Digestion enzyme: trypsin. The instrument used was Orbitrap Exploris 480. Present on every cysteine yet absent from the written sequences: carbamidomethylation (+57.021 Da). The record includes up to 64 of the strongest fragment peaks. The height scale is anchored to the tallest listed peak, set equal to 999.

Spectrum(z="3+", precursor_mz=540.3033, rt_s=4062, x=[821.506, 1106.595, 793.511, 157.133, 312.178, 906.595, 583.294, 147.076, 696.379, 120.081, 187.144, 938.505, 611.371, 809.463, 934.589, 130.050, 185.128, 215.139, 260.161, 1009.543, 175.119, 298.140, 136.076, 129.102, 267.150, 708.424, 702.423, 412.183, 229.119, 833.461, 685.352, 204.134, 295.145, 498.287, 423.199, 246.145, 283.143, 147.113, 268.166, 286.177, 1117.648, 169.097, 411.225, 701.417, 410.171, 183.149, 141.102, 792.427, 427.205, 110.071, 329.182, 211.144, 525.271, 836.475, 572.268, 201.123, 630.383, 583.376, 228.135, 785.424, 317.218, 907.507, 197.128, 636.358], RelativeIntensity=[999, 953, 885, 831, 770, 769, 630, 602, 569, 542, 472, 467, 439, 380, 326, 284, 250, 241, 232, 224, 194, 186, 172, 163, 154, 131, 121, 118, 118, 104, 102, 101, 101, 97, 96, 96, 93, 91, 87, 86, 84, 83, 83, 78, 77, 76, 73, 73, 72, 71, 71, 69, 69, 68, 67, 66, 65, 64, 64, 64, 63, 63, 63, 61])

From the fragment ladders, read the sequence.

Precursor at m/z 540.3033 and 3+, hence neutral mass 1617.888 Da.

y series, C-terminal end first, starting from the mass of water plus a proton (19.018):
y1 175.119: +156.101 = R
y2 312.178: +137.059 = H
y3 427.205: +115.027 = D
y? 583.294: +156.089 = possibly R, or G + V
y? 696.379: +113.085 = L/I
y? 809.463: +113.084 = L/I
y? 938.505: +129.042 = E
y? 1009.543: +71.038 = A
y? 1106.595: +97.052 = P
The gap from the last y ion to the whole peptide (MH+) is 512.30, which corresponds to an unresolved gap

Stepping through the b ions from the N-terminus, beginning from a proton (1.007):
b2 185.128: +184.121 = possibly A + L/I
b3 286.177: +101.049 = T

From b 286.177, y 1106.595 and the neutral mass: 227.13 = possibly A + R, or L/I + N, or Q + V

Putting the steps together: <gap 184.121>T<gap 227.13>PAELL<gap 156.089>DHR. This is not a full sequence. Mass does not tell L from I, so L stands for either.

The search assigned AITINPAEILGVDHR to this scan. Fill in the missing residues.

184.121 Da is AI, whose residues add up to 184.121.
227.13 Da is IN, whose residues add up to 227.127.
156.089 Da is GV, whose residues add up to 156.090.
Calculated mass 1617.884 Da; observed 1617.888 Da.

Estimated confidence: confident
Peak identities:
175.119  y1 +R
312.178  y2 +H
427.205  y3 +D
583.294  y5 +GV
696.379  y6 +L
809.463  y7 +I
938.505  y8 +E
1009.543  y9 +A
1106.595  y10 +P
185.128  b2 +AI
286.177  b3 +T
283.143  y5-H2O++
268.166  b3-H2O
792.427  b8-H2O
157.133  a2
298.140  internal PAE
329.182  internal TIN
411.225  internal PAEI
412.183  internal NPAE
110.071  imm(H)